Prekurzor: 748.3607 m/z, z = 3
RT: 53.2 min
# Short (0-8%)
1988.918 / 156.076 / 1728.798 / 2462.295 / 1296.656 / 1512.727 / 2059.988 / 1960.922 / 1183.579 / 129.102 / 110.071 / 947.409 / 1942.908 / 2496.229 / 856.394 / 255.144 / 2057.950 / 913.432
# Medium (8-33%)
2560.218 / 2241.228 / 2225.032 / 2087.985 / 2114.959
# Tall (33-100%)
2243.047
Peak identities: y1 +H at 156.076; y2 +V at 255.144; y8 at 947.409; y16 at 1942.908; y17 +D at 2057.950; y18 +G at 2114.959; b10 at 1183.579; b11 +I at 1296.656; b13 +TD at 1512.727; b15 +ES at 1728.798; b16²⁺ +P at 913.432; b17 +Y at 1988.918; b18 +V at 2087.985; b15-NH3²⁺ at 856.394; a17 at 1960.922; a18 at 2059.988; p at 2243.047; immonium H at 110.071
Best candidate: KGDSSIRYFEITDESPYVH
Match probability: 0.99
Modifications: none
Elemental formula: C100H147N25O34
Calculated monoisotopic mass: 2242.0542 Da
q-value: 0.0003
Source protein: Coronin (CORO1C, A0AAA9SY31)
Neutral mass: 2242.060 Da
Order not fixed by the main ion series: S4-E10, T12-D13, E14-S15

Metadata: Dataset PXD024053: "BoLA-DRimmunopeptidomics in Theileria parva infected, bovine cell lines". The sample was sourced from Bos taurus. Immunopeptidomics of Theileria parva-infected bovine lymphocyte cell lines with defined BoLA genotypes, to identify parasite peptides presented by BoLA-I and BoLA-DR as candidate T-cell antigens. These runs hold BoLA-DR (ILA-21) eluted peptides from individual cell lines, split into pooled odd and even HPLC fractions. The workflow contained no protease digestion step.